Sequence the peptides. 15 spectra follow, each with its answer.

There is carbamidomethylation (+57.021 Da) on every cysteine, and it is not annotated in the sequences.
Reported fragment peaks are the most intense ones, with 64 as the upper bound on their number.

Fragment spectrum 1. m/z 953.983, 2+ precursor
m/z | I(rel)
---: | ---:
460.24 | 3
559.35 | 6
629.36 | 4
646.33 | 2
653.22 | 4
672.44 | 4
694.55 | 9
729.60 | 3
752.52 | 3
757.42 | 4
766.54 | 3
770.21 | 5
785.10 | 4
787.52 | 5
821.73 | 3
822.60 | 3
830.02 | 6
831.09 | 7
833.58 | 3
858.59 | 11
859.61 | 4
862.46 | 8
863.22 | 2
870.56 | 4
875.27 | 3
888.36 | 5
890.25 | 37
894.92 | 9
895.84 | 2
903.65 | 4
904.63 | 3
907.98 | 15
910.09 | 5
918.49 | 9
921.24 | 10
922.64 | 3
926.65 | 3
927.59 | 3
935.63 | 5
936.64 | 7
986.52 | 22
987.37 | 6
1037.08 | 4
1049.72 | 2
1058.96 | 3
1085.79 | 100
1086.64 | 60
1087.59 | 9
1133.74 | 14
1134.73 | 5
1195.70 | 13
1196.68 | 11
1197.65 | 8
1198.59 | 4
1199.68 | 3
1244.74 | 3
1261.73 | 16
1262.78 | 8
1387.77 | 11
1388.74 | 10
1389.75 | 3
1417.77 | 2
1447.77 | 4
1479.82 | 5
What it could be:
1) FVENGVQFQADIVQGQK (prob. 0.99)
Matched peaks: {"460.24": "y4", "559.35": "y5", "629.36": "b6-17", "646.33": "b6", "672.44": "y6", "757.42": "b7-17", "766.54": "y14^2+", "787.52": "y7", "831.09": "y15^2+", "858.59": "y8", "859.61": "y8 isotope", "921.24": "b8", "986.52": "y9", "987.37": "y9 isotope", "1049.72": "b9", "1133.74": "y10", "1134.73": "y10 isotope", "1244.74": "y11-17", "1261.73": "y11", "1262.78": "y11 isotope", "1417.77": "y13", "1447.77": "b13"}

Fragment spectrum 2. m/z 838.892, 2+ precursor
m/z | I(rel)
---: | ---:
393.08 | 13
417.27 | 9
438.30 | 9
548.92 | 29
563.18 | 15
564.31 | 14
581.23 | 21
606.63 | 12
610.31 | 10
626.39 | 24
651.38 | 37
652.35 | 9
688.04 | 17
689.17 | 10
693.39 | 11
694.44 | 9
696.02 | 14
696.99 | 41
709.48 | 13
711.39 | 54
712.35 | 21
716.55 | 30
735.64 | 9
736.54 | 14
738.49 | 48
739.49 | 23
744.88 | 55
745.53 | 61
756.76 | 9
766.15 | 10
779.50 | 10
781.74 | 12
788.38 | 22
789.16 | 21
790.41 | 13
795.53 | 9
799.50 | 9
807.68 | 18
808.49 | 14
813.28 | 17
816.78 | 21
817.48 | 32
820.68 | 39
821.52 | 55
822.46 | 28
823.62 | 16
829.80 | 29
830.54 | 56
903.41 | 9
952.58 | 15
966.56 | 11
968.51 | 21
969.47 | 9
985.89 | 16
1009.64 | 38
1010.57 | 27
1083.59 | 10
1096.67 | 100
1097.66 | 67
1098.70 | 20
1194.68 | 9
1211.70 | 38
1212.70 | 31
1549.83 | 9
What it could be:
1) TSGGYDSGITSSFNRK (prob. 0.99)
Matched peaks: {"417.27": "y3", "438.30": "a5", "548.92": "y10^2+", "581.23": "b6", "606.63": "y11^2+", "651.38": "y5", "652.35": "y5 isotope", "688.04": "y12^2+", "716.55": "y13^2+", "738.49": "y6", "739.49": "y6 isotope", "744.88": "y14^2+", "766.15": "b15^2+", "788.38": "y15^2+", "821.52": "y7-18", "952.58": "y8", "1009.64": "y9", "1010.57": "y9 isotope", "1096.67": "y10", "1097.66": "y10 isotope", "1194.68": "y11-17", "1211.70": "y11", "1212.70": "y11 isotope"}

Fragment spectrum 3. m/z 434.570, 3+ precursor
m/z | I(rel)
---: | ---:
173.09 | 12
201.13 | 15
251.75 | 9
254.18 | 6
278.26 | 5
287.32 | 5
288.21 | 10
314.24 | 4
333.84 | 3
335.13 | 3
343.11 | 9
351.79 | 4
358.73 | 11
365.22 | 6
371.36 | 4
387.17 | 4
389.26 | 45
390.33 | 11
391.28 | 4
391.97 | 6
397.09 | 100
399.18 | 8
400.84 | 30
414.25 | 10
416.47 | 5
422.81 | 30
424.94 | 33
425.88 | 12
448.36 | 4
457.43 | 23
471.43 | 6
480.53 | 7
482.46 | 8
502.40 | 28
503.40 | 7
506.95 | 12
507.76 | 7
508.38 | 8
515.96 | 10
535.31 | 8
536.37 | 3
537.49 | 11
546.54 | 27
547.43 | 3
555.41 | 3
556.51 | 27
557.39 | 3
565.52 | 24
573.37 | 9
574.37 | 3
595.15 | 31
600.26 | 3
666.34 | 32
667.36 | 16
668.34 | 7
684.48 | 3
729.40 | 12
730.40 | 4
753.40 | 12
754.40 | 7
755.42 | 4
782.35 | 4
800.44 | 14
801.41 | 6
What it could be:
1) ATVAAGEEALTIR (prob. 0.99)
Matched peaks: {"173.09": "b2", "251.75": "y4^2+", "254.18": "b3-18", "288.21": "y2", "351.79": "y6^2+", "365.22": "b8^2+", "389.26": "y3", "390.33": "y3 isotope", "400.84": "b9^2+", "414.25": "b5", "457.43": "b10^2+", "502.40": "y4", "503.40": "y4 isotope", "506.95": "y10-18^2+", "515.96": "y10^2+", "565.52": "y11^2+", "573.37": "y5", "574.37": "y5 isotope", "600.26": "b7", "684.48": "y6-18", "729.40": "b8", "730.40": "b8 isotope", "782.35": "b9-18", "800.44": "b9", "801.41": "b9 isotope"}

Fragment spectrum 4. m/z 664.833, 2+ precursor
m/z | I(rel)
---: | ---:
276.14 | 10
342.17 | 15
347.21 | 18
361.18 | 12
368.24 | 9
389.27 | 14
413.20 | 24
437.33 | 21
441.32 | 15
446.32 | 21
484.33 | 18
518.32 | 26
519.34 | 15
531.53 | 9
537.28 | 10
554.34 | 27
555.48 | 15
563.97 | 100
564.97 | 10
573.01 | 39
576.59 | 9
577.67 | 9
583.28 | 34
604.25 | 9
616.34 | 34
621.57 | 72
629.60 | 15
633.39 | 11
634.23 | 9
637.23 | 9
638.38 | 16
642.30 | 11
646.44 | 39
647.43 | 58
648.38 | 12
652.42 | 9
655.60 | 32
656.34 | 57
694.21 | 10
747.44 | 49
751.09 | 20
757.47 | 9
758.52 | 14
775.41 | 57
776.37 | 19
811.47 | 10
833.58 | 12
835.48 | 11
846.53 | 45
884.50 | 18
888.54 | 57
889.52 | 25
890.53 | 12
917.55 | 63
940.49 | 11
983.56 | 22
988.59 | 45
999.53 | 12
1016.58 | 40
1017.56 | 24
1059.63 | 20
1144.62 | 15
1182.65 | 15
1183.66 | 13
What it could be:
1) SPQQLQEELEK (prob. 0.99)
Matched peaks: {"276.14": "y2", "389.27": "y3", "413.20": "a4", "441.32": "b4", "518.32": "y4", "537.28": "b5-17", "554.34": "b5", "573.01": "y9^2+", "621.57": "y10^2+", "647.43": "y5", "648.38": "y5 isotope", "655.60": "prec-18^2+", "775.41": "y6", "776.37": "y6 isotope", "811.47": "b7", "888.54": "y7", "889.52": "y7 isotope", "940.49": "b8", "999.53": "y8-17", "1016.58": "y8", "1017.56": "y8 isotope", "1144.62": "y9", "1182.65": "b10", "1183.66": "b10 isotope"}

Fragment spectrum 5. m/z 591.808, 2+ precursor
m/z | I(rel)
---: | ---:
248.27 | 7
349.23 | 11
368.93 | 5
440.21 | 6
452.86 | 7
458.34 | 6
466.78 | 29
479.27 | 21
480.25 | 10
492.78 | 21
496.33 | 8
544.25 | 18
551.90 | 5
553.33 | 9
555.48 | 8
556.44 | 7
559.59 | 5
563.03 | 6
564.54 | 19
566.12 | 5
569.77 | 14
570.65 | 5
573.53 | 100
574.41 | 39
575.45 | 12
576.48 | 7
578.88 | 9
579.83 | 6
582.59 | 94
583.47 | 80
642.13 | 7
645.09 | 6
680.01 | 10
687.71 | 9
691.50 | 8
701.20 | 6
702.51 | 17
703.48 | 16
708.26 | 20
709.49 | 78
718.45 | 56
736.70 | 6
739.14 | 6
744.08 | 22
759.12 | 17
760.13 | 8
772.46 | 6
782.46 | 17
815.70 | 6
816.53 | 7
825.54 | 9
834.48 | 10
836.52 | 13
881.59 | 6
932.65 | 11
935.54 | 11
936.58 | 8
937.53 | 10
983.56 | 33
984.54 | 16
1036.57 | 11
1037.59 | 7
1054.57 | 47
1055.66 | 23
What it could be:
1) KAFQDLMTTK (prob. 0.99)
Matched peaks: {"248.27": "y2", "349.23": "y3", "458.34": "b4-17", "582.59": "prec-18^2+", "703.48": "b6", "816.53": "b7-18", "834.48": "b7", "836.52": "y7", "935.54": "b8", "936.58": "b8 isotope", "983.56": "y8", "984.54": "y8 isotope", "1036.57": "b9", "1054.57": "y9", "1055.66": "y9 isotope"}

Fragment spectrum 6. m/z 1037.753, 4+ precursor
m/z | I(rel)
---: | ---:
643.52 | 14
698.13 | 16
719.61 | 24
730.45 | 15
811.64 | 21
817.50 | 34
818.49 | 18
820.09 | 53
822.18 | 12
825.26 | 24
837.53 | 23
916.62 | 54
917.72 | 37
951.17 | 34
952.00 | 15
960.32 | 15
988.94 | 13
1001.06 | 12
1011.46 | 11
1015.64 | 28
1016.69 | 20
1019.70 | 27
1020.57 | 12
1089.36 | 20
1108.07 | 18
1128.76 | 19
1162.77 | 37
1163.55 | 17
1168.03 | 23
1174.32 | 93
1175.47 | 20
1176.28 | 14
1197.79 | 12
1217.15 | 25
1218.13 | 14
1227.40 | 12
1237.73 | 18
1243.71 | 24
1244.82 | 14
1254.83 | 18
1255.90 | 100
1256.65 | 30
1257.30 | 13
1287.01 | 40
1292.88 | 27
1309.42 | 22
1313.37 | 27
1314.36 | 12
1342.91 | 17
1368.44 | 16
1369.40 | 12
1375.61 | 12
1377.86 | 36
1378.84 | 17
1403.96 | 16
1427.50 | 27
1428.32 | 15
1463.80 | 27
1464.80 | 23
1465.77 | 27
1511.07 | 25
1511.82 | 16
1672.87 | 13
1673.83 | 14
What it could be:
1) CILNKPTPDQKVEDGEFEENEVYAVDIVVSSGEGKPR (prob. 0.99)
Matched peaks: {"643.52": "y6", "698.13": "b12^2+", "730.45": "y7", "817.50": "y8", "818.49": "y8 isotope", "820.09": "b14^2+", "916.62": "y9", "917.72": "y9 isotope", "960.32": "y18^2+", "1015.64": "y10", "1016.69": "y10 isotope", "1089.36": "y20^2+", "1128.76": "y11", "1162.77": "y21^2+", "1174.32": "y32^3+", "1227.40": "y22^2+", "1243.71": "y12", "1244.82": "y12 isotope", "1255.90": "y23^2+", "1287.01": "b22^2+", "1313.37": "y24^2+", "1342.91": "y13", "1368.44": "b23^2+", "1377.86": "y25^2+", "1403.96": "b24^2+", "1427.50": "y26^2+", "1511.07": "b26^2+"}

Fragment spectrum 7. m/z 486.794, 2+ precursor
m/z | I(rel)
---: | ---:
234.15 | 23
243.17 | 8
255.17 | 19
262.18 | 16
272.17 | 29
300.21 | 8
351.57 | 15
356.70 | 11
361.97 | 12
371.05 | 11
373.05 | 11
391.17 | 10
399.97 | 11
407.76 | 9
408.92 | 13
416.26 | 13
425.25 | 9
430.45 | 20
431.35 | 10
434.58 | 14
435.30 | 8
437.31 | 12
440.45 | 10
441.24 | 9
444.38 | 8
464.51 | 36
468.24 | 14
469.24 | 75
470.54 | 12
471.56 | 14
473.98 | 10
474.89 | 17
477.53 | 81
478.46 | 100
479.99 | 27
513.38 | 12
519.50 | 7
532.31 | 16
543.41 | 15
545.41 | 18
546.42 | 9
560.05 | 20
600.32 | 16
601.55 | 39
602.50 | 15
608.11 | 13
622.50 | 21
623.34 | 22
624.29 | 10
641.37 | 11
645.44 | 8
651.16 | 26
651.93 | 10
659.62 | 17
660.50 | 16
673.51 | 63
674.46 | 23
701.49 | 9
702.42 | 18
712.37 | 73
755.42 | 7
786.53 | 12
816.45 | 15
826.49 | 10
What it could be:
1) WLKDLVAK (prob. 0.99)
Matched peaks: {"300.21": "b2", "430.45": "y4", "477.53": "prec-18^2+", "543.41": "b4", "545.41": "y5", "546.42": "y5 isotope", "673.51": "y6", "674.46": "y6 isotope", "755.42": "b6", "786.53": "y7", "826.49": "b7"}

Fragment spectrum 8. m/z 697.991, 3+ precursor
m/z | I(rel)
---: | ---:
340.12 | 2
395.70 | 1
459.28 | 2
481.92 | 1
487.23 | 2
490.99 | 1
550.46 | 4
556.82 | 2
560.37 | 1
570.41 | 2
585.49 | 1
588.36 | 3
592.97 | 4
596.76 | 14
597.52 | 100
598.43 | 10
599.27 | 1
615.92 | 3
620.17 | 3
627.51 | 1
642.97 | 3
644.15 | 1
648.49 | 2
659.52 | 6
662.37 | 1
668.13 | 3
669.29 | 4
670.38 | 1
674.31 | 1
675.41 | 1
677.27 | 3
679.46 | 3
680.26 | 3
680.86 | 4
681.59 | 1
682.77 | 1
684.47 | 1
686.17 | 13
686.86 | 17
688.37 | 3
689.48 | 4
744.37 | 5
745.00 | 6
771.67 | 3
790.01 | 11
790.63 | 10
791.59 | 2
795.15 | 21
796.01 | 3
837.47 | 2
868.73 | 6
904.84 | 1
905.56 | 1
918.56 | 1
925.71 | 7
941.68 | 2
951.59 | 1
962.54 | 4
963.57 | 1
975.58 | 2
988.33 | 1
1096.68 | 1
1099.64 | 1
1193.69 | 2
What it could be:
1) QNNFTVASMHGDMVQKER (prob. 0.99)
Matched peaks: {"340.12": "b3-17", "550.46": "y9^2+", "556.82": "b10-18^2+", "588.36": "b5-17", "615.92": "y10^2+", "642.97": "b12-18^2+", "744.37": "y13^2+", "790.63": "y6", "791.59": "y6 isotope", "795.15": "y14^2+", "868.73": "y15^2+", "925.71": "y16^2+", "962.54": "y8", "963.57": "y8 isotope"}

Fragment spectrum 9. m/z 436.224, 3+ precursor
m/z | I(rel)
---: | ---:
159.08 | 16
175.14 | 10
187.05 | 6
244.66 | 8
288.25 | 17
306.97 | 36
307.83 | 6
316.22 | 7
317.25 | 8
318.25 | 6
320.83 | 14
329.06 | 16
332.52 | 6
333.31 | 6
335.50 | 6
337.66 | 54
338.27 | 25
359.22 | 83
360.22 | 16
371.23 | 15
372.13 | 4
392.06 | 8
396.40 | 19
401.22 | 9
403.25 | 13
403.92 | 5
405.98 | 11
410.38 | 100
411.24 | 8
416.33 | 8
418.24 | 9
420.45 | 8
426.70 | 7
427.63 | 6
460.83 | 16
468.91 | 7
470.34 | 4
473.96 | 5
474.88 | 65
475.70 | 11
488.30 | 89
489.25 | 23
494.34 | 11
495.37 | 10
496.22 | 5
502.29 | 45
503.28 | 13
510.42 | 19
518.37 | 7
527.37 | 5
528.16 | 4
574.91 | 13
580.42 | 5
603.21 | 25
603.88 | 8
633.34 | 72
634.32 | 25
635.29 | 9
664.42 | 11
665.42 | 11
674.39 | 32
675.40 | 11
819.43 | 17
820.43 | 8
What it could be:
1) KEIMMWEALR (prob. 0.99)
Matched peaks: {"159.08": "immonium W", "175.14": "y1", "244.66": "y4^2+", "288.25": "y2", "317.25": "b5^2+", "337.66": "y5^2+", "359.22": "y3", "360.22": "y3 isotope", "371.23": "b3", "372.13": "b3 isotope", "401.22": "b6-18^2+", "403.25": "y6^2+", "410.38": "b6^2+", "468.91": "y7^2+", "470.34": "y4-18", "474.88": "b7^2+", "488.30": "y4", "489.25": "y4 isotope", "502.29": "b4", "503.28": "b4 isotope", "510.42": "b8^2+", "633.34": "b5", "634.32": "b5 isotope", "674.39": "y5", "675.40": "y5 isotope", "819.43": "b6", "820.43": "b6 isotope"}

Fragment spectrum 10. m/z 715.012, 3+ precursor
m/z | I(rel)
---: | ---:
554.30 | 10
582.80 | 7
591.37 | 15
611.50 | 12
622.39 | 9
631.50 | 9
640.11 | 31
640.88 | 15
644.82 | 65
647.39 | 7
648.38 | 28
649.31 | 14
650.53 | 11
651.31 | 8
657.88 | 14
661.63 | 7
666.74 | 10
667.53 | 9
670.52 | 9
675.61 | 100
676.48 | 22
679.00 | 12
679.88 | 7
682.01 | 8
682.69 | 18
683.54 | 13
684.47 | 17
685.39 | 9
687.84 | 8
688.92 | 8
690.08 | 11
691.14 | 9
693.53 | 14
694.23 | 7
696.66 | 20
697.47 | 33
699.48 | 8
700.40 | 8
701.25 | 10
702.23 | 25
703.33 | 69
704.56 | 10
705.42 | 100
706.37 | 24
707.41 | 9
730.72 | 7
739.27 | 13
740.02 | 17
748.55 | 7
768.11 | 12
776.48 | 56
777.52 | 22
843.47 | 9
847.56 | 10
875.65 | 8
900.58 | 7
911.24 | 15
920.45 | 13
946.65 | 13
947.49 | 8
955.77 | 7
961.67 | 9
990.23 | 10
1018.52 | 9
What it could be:
1) QPVLSTHSSSTGGGAAGGGSAAASK (prob. 0.90)
Matched peaks: {"582.80": "b12-18^2+", "591.37": "y7", "640.11": "y23^3+ or b14-18^2+", "647.39": "y17^2+", "648.38": "y8", "649.31": "y8 isotope", "675.61": "b15-18^2+", "682.01": "y18-18^2+", "684.47": "b15^2+", "705.42": "y9", "706.37": "y9 isotope", "748.55": "b17^2+", "776.48": "y10", "777.52": "y10 isotope", "847.56": "y11", "875.65": "b21-18^2+", "955.77": "b23^2+", "961.67": "y13", "1018.52": "y14"}

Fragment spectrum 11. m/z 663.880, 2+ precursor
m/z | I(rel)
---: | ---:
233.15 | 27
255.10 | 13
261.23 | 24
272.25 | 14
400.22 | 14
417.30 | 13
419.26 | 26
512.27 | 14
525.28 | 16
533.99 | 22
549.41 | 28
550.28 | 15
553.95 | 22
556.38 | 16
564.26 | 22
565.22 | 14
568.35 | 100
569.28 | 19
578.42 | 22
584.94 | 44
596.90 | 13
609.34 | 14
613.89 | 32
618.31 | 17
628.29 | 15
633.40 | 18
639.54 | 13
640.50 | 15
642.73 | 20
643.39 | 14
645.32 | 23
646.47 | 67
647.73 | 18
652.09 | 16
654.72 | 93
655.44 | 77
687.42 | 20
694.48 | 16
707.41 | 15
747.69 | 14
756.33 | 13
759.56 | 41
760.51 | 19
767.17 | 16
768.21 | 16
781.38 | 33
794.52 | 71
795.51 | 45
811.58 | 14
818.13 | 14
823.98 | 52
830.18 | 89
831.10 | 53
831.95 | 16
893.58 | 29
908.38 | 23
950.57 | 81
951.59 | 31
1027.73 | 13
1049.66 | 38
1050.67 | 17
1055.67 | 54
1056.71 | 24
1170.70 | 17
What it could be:
1) LFVGVSRPAQPR (prob. 0.99)
Matched peaks: {"233.15": "a2", "261.23": "b2", "272.25": "y2", "400.22": "y3", "417.30": "b4", "533.99": "y10^2+", "568.35": "y5", "569.28": "y5 isotope", "654.72": "prec-18^2+", "707.41": "y6-17", "759.56": "b7", "760.51": "b7 isotope", "811.58": "y7", "893.58": "y8-17", "1055.67": "b10", "1056.71": "b10 isotope"}

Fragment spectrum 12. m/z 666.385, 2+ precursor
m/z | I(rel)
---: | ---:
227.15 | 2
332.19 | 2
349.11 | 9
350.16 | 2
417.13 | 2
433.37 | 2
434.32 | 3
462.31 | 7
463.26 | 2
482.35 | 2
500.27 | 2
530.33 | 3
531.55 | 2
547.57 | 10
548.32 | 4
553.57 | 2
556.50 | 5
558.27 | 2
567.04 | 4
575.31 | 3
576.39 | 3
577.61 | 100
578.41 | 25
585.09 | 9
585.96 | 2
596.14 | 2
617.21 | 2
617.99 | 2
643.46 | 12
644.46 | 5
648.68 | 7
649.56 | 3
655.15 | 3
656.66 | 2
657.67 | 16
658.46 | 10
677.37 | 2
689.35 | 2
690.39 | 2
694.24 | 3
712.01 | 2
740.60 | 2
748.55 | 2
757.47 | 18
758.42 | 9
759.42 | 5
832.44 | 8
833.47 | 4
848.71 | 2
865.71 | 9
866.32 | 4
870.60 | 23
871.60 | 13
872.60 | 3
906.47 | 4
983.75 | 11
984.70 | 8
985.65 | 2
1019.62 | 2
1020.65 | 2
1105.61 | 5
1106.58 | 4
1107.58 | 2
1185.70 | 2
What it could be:
1) YGQIINPLTGKK (prob. 0.99)
Matched peaks: {"349.11": "b3", "350.16": "b3 isotope", "433.37": "y4", "434.32": "a4", "462.31": "b4", "463.26": "b4 isotope", "556.50": "y10^2+", "575.31": "b5", "585.09": "y11^2+", "643.46": "y6", "644.46": "y6 isotope", "657.67": "prec-18^2+", "757.47": "y7", "758.42": "y7 isotope", "870.60": "y8", "871.60": "y8 isotope", "983.75": "y9", "984.70": "y9 isotope", "1185.70": "b11"}

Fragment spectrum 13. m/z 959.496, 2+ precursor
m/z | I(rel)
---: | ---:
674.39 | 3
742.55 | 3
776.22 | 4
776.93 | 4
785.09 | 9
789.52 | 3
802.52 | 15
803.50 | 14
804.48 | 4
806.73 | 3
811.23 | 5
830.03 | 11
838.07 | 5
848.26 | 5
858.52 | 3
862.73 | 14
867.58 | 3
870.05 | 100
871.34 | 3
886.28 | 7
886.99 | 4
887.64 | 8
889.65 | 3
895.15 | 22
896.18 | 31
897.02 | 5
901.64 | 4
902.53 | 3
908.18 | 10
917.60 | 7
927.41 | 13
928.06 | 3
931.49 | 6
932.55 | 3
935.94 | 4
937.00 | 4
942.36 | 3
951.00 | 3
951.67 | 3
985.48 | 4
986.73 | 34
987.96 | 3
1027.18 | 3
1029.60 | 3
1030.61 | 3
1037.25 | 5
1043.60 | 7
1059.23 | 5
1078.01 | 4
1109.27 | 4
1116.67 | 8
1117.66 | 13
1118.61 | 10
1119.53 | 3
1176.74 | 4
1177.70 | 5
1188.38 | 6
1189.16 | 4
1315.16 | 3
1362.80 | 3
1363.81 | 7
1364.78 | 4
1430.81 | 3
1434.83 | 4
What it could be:
1) KGIWAGEFQVPSEWRK (prob. 0.90)
Matched peaks: {"742.55": "b7", "802.52": "y6", "889.65": "b8", "901.64": "y7", "902.53": "y7 isotope", "1029.60": "y8", "1116.67": "b10", "1176.74": "y9", "1362.80": "y11"}

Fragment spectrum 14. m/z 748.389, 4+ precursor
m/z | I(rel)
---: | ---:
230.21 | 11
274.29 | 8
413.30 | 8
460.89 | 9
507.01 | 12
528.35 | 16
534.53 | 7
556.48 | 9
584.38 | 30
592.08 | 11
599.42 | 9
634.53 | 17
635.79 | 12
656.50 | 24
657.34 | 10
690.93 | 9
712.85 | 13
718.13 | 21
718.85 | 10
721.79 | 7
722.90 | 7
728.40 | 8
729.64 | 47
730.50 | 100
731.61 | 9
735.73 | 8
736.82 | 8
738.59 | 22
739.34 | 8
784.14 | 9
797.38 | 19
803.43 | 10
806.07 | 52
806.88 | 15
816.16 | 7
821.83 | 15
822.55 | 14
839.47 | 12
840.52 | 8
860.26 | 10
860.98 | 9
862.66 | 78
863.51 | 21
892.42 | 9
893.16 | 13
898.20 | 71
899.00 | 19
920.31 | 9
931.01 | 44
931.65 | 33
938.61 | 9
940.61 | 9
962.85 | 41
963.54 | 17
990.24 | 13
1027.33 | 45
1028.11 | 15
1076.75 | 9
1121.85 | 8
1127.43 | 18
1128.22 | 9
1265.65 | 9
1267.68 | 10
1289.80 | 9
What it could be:
1) TVVLDPITVEEAIDALEAVGHSFYVFR (prob. 0.99)
Matched peaks: {"413.30": "b4", "507.01": "y8^2+", "528.35": "b5", "534.53": "b10^2+", "556.48": "y9^2+", "584.38": "y4", "592.08": "y10^2+", "656.50": "y11^2+", "690.93": "b13^2+", "738.59": "b7", "784.14": "b15^2+", "806.07": "y14^2+", "839.47": "b8", "860.26": "y23^3+", "862.66": "y15^2+", "898.20": "y16^2+", "931.01": "y25^3+", "931.65": "b18-18^2+", "938.61": "b9", "940.61": "b18^2+", "962.85": "y17^2+", "990.24": "b19^2+", "1027.33": "y18^2+", "1076.75": "y19^2+", "1121.85": "b22-18^2+", "1127.43": "y20^2+", "1267.68": "b12", "1289.80": "y23^2+"}

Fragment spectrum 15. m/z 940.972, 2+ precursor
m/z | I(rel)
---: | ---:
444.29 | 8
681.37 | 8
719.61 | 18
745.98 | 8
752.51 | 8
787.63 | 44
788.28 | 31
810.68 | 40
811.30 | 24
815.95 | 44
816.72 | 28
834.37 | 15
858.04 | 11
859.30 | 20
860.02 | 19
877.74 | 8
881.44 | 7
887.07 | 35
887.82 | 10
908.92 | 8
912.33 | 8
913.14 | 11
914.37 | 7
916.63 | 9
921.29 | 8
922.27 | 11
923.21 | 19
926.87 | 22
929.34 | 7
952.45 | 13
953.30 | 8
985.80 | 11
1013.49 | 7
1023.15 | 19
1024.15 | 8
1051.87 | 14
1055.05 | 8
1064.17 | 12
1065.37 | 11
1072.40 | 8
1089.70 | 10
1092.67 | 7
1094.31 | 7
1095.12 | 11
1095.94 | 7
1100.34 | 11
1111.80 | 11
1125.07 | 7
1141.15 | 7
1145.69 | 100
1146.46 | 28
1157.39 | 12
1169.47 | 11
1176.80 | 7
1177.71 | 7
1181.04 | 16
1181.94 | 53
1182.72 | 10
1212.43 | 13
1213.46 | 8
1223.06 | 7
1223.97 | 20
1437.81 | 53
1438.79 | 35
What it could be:
1) TTQIPQFIAEAGYTANR (prob. 0.90)
Matched peaks: {"444.29": "b4", "681.37": "y6", "719.61": "y13^2+", "752.51": "y7", "881.44": "y8", "929.34": "b8", "952.45": "y9", "953.30": "y9 isotope", "1212.43": "y11", "1213.46": "y11 isotope", "1437.81": "y13", "1438.79": "y13 isotope"}

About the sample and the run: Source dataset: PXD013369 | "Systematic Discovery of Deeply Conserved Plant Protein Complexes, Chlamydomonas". The biological material was derived from Chlamydomonas reinhardtii. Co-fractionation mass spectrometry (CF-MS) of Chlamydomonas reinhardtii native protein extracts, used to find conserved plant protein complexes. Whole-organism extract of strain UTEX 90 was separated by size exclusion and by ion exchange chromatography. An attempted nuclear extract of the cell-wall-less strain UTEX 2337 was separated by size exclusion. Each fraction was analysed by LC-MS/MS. Recorded for this sample: run type: fraction series; strain: UTEX 2337 (cell wall-less); material: whole cells; extract: nuclear extract (CelLytic PN kit); method: size exclusion fractionation (BioSep-SEC-s4000), Orbitrap Fusion; fraction: 34. The proteins were cleaved with trypsin. MS2 resolution: low (0.5 m/z tolerance).